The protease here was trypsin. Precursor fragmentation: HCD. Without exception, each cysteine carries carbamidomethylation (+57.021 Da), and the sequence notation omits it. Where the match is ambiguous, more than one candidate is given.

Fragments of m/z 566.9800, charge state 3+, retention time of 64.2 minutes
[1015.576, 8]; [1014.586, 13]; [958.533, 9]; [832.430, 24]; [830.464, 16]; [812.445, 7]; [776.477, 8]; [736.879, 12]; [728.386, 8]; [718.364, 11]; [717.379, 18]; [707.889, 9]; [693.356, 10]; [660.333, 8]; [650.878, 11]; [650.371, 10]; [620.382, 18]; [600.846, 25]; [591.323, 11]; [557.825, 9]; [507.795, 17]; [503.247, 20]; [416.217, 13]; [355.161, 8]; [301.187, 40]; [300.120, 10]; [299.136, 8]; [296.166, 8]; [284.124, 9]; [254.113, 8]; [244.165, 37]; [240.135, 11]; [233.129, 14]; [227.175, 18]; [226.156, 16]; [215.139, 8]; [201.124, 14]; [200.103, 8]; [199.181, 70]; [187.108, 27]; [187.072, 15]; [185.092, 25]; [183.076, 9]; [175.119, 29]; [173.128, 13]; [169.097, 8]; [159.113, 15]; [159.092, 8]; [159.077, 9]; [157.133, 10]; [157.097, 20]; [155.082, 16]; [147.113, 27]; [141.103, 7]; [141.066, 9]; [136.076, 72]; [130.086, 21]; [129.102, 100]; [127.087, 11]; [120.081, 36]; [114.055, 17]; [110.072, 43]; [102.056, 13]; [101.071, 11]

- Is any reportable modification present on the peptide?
  Yes, this peptide carries deamidation on N13.

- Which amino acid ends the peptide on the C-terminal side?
  Lysine (K)

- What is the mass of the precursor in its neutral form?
  1697.918 Da; that is (m/z − 1.00728) times 3.

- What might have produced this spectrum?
  LLSPSNEKLTISN(+0.98)GPK
Confidence: almost certain

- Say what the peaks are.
  E immonium = 102.056 | y1-H2O = 129.102 | y1-NH3 = 130.086 | y1 = 147.113 | a2 = 199.181 | y2-H2O = 226.156 | b2 = 227.175 | y2 = 244.165 | int(PSN) = 299.136 | y3 = 301.187 | y4 = 416.217 | y5 = 503.247 | y13++ = 693.356 | y7 = 717.379 | b14++ = 728.386 | y14++ = 736.879 | y8-H2O = 812.445 | y8 = 830.464

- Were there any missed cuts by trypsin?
  Cleavage did not occur after K8; the total is 1.

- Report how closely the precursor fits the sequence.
  Against the calculated m/z of 566.9806, the error is -1.1 ppm.

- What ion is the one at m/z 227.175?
  What appears at m/z 227.175 is b2, namely the first 2 residues (LL), charge 1+.